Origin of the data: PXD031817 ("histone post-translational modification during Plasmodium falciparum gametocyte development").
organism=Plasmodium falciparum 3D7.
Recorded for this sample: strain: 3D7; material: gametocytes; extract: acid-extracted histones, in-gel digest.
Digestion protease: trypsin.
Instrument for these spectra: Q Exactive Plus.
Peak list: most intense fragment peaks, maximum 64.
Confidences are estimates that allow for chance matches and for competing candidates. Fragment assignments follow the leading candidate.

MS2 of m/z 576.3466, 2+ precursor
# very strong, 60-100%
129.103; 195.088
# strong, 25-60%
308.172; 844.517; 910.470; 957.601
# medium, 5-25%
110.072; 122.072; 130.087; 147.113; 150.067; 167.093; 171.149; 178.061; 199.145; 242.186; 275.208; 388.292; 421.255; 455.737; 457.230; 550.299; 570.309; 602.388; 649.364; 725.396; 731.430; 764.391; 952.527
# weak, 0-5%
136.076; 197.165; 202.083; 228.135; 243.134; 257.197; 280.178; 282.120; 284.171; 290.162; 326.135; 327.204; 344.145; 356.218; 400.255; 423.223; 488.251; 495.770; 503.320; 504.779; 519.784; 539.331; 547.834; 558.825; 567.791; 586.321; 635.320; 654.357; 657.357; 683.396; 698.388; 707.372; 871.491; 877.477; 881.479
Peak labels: 129.10 y1-H2O; 195.09 b2; 308.17 b3; 957.60 y8; 844.52 y7; 167.09 a2; 147.11 y1; 764.39 b7; 275.21 y2; 110.07 immonium H; 388.29 y3; 242.19 int(IK); 130.09 y1-NH3; 731.43 y6; 550.30 b5; 421.26 b4; 457.23 int(LEVD); 649.36 b6; 602.39 y5; 243.13 int(LE); 503.32 y4; 290.16 b3-H2O; 344.15 int(EVD); 547.83 y9++; 877.48 b8; 356.22 int(ILE); 280.18 a3; 257.20 y2-H2O; 326.14 int(EVD-H2O)
Candidates:
#1 GHILEVDIKK	99%
Elemental formula: C52H90N14O15; Calculated mass: 1150.6710 Da; Error: +6.6 ppm; Cleavages seen: 9 of 9; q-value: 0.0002; Protein match: Osmiophilic body protein G377 (PF3D7_1250100, Q8I4T3); Protein's organism: Plasmodium falciparum; Measured neutral mass: 1150.679 Da